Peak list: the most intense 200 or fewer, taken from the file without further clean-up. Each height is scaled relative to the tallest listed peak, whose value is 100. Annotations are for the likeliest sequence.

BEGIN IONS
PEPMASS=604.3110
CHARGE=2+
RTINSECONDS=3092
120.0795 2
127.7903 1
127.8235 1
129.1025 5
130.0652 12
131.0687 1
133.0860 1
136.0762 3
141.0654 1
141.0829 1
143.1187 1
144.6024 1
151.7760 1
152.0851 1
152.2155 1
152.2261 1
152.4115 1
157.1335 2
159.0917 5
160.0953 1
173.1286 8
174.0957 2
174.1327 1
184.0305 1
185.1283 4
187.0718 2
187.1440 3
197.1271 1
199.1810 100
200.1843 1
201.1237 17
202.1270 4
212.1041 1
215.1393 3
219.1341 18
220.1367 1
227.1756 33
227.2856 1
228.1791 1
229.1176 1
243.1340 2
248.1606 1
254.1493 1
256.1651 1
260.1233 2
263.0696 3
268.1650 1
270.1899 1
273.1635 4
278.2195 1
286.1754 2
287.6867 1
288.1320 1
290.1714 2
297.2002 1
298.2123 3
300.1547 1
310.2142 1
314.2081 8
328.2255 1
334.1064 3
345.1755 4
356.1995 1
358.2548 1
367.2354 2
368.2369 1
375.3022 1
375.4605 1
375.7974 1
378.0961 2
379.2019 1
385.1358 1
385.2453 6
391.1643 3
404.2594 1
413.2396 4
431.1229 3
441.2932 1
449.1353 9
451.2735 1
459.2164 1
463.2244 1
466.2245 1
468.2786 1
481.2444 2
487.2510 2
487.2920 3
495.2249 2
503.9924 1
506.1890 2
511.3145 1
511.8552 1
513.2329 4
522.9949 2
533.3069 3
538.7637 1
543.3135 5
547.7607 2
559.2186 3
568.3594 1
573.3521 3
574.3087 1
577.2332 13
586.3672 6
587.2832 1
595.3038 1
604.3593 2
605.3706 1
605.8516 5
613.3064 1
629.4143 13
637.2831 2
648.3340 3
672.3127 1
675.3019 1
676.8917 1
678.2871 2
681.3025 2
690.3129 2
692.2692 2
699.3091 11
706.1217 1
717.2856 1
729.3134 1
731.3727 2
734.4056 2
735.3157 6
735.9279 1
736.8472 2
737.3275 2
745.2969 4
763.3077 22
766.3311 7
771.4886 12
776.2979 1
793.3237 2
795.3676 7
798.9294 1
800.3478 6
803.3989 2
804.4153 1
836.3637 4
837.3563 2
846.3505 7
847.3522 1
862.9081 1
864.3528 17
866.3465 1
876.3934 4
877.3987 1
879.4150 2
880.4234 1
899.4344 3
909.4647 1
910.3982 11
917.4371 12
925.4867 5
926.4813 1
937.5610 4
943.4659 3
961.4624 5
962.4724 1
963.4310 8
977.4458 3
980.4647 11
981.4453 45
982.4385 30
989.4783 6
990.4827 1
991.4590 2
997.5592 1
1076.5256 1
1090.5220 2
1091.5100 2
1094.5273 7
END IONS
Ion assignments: y2 = 219.1341 | y4 = 533.3069 | y5 = 648.3340 | y6 = 795.3676 | y7 = 910.3982 | y8 = 981.4453 | y9 = 1094.5273 | y9^2 = 547.7607 | b2 = 227.1756 | b3 = 298.2123 | b4 = 413.2396 | b6 = 675.3019 | b7 = 803.3989 | b8 = 989.4783 | b9 = 1090.5220 | y2-18 = 201.1237 | y6-64 = 731.3727 | y8-64 = 917.4371 | y8-18 = 963.4310 | y9-18^2 = 538.7637 | a2 = 199.1810 | a4 = 385.2453 | precursor-18^2 = 595.3038 | internal IA-28 = 157.1335 | internal IA = 185.1283 | internal AD = 187.0718 | internal DM(+15.99) = 263.0696 | internal WT = 288.1320 | internal IAD = 300.1547 | internal ADM(+15.99) = 334.1064 | internal DM(+15.99)D = 378.0961 | internal M(+15.99)DK = 391.1643 | internal ADM(+15.99)D = 449.1353 | internal DM(+15.99)DK = 506.1890 | immonium W = 159.0917 | immonium W 13C = 160.0953 | a2 13C = 200.1843 | y2-18 13C = 202.1270 | y2 13C = 220.1367 | b2 13C = 228.1791 | b8 13C = 990.4827
Call: IIADM(+15.99)DKWTV
Confidence: near certain, 99%
Formula: C54H86N12O17S; Cleavages seen: 9 of 9; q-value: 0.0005

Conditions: The analysed material came from Homo sapiens. The analysis was done without digesting the sample with a protease.